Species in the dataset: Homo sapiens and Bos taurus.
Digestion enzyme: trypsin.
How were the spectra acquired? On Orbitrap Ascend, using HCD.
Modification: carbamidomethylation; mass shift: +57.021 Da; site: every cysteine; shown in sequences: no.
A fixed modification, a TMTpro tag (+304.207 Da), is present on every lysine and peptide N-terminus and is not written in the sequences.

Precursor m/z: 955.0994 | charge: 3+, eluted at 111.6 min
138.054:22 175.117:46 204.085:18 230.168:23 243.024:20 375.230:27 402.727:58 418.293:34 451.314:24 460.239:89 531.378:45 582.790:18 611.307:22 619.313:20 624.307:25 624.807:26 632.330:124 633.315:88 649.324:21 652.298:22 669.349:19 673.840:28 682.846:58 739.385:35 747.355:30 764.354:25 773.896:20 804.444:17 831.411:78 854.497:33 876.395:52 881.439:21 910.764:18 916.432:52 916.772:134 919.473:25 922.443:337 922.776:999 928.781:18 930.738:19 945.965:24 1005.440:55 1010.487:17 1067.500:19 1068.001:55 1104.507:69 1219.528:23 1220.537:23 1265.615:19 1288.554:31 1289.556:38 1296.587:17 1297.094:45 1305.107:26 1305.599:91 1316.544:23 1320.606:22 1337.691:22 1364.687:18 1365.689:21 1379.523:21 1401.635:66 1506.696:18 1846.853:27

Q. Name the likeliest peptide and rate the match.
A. ERVDDSTGTVIS(ph)DVEEDAGELSR, very high, 99%

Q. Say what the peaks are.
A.
| m/z | ion |
|---|---|
| 175.12 | y1 |
| 375.23 | y3 |
| 402.73 | b4²⁺ |
| 460.24 | b5²⁺ |
| 582.79 | b8²⁺ |
| 624.31 | b9-H2O²⁺ |
| 624.81 | b9-H2O²⁺ isotope |
| 632.33 | y6 |
| 633.32 | b9²⁺ |
| 673.84 | b10-H2O²⁺ |
| 682.85 | b10²⁺ |
| 739.39 | b11²⁺ |
| 747.36 | y7 |
| 773.90 | b12-H3PO4²⁺ |
| 804.44 | b4 |
| 831.41 | b13-H3PO4²⁺ |
| 876.40 | y8 |
| 919.47 | b5 |
| 922.44 | p-H3PO4³⁺ |
| 922.78 | p-H3PO4³⁺ isotope |
| 1005.44 | y9 |
| 1067.50 | b17-H3PO4²⁺ |
| 1104.51 | y10 |
| 1219.53 | y11 |
| 1220.54 | y11 isotope |
| 1265.62 | b9 |
| 1288.55 | y12-H3PO4 |
| 1289.56 | y12-H3PO4 isotope |
| 1364.69 | b10 |
| 1365.69 | b10 isotope |
| 1401.64 | y13-H3PO4 |
| 1846.85 | y18-H3PO4 |

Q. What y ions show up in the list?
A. y1, y3, y6, y7, y8, y9, y10 and y11.

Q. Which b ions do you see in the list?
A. b4, b5, b8, b9, b10 and b11.